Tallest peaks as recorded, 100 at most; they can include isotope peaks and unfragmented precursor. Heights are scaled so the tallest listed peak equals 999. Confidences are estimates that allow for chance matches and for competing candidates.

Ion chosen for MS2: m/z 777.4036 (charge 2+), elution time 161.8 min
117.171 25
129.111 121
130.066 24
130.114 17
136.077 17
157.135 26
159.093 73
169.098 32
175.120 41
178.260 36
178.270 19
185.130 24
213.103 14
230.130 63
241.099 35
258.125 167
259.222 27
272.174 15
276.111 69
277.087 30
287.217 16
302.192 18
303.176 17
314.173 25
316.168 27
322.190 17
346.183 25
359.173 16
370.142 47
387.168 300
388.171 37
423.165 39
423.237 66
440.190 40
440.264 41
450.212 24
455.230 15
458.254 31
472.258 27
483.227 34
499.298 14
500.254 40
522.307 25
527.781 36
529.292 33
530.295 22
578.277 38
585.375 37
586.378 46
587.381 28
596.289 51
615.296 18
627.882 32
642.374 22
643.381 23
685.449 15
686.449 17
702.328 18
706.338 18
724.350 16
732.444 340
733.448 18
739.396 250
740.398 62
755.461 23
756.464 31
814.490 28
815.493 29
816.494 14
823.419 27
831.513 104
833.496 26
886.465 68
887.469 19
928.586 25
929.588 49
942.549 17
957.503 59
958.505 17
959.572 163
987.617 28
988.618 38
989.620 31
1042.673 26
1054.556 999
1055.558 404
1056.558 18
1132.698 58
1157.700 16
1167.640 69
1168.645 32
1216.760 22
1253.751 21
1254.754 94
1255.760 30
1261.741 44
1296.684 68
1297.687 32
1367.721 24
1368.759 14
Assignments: [(175.120, "y1 +R"), (272.174, "y2 +P"), (440.264, "y4 +PA"), (739.396, "y7 +PAM"), (886.465, "y8 +F"), (957.503, "y9 +A"), (1054.556, "y10 +P"), (527.781, "y10++"), (1167.640, "y11 +L"), (1296.684, "y12 +E"), (1367.721, "y13 +A"), (258.125, "b2 +WA"), (387.168, "b3 +E"), (500.254, "b4 +L"), (423.237, "y4-NH3"), (230.130, "a2"), (359.173, "a3"), (472.258, "a4"), (169.098, "int. PA"), (314.173, "int. AEL"), (316.168, "int. PAF"), (615.296, "int. PAFPAM"), (159.093, "immonium W"), (388.171, "b3 M+1"), (740.398, "y7 M+1"), (887.469, "y8 M+1"), (958.505, "y9 M+1"), (1055.558, "y10 M+1"), (1056.558, "y10 M+2"), (1168.645, "y11 M+1"), (1297.687, "y12 M+1")]
Call: WAELPAFPAMPAPR
Certainty: high
Formula: C74H108N18O17S
Calculated monoisotopic mass: 1552.7861 Da
Bonds covered: 10 of 13
Source protein: Hydrolase protein (RHE_CH00113, Q2KDZ8)
Residues: 27-40

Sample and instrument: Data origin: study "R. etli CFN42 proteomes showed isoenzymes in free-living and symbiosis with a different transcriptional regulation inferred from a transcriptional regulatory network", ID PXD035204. Origin (species): Rhizobium etli CFN 42. Digested with trypsin. Precursors were fragmented using HCD; instrument: LTQ.